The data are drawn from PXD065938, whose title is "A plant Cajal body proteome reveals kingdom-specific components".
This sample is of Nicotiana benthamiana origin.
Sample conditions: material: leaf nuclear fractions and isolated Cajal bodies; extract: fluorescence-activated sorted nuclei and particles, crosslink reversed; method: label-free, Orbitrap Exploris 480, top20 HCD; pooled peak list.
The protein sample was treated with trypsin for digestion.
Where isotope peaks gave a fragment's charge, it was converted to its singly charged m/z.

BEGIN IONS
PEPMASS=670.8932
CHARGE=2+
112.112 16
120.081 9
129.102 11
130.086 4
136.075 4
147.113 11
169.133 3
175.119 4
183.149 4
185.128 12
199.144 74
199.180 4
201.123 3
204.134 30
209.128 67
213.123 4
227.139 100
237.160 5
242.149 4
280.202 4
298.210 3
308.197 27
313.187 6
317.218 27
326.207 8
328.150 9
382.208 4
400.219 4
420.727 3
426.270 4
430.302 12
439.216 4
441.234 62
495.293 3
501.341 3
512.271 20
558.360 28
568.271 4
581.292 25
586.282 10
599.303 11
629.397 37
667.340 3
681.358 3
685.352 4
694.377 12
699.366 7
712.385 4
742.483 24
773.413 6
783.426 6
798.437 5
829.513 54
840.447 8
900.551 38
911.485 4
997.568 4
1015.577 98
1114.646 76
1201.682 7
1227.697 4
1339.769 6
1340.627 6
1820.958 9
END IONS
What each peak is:
  147.113 y1 +K
  204.134 y2 +G
  317.218 y3 +I
  430.302 y4 +I
  501.341 y5 +A
  558.360 y6 +G
  629.397 y7 +A
  742.483 y8 +L
  829.513 y9 +S
  900.551 y10 +A
  1015.577 y11 +D
  1114.646 y12 +V
  1201.682 y13 +S
  227.139 b2 +(+26.02)-IS
  326.207 b3 +V
  441.234 b4 +D
  512.271 b5 +A
  599.303 b6 +S
  712.385 b7 +L
  783.426 b8 +A
  840.447 b9 +G
  911.485 b10 +A
  129.102 y1-H2O
  130.086 y1-NH3
  997.568 y11-H2O
  209.128 b2-H2O
  308.197 b3-H2O
  581.292 b6-H2O
  694.377 b7-H2O
  112.112 a1
  199.144 a2
  298.210 a3
  185.128 internal-LA
  201.123 internal-SL
  242.149 internal-LAG
  313.187 internal-LAGA
Interpretation: (+26.02)-ISVDASLAGAIIGK
Posterior probability: 0.85
Calculated mass: 1339.7711 Da
Bonds covered: 13 of 13
Order taken from the database: none